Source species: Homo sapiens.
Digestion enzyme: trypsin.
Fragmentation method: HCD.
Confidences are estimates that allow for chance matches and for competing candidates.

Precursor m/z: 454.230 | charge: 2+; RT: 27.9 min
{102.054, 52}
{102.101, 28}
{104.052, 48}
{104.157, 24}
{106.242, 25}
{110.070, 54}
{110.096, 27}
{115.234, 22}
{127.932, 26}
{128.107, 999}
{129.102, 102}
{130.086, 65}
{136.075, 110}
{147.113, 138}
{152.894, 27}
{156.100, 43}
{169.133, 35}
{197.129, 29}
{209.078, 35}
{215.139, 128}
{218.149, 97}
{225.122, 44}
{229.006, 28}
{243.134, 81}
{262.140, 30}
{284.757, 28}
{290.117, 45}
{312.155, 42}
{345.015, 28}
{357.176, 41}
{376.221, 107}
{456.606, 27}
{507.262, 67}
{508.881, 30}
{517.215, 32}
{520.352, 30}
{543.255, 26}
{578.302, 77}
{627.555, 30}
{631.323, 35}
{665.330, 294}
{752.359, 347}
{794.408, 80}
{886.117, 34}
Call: [+42.0106]-LSSAMSAAK, secure
Mods: acetylation on the N-terminus; Calculated mass: 906.4481 Da; Matched intensity: 74%; Protein: Malate dehydrogenase, cytoplasmic (MDH1, P40925); Species: Homo sapiens; Observed mass: 906.445 Da
Fragment assignments: 104.05: imm. M; 128.11: a1; 129.10: y1-H2O; 130.09: y1-NH3; 147.11: y1; 156.10: b1; 215.14: a2; 218.15: y2; 225.12: b2-H2O; 243.13: b2; 290.12: int. SAM; 312.16: b3-H2O; 376.22: y4; 507.26: y5; 578.30: y6; 665.33: y7; 752.36: y8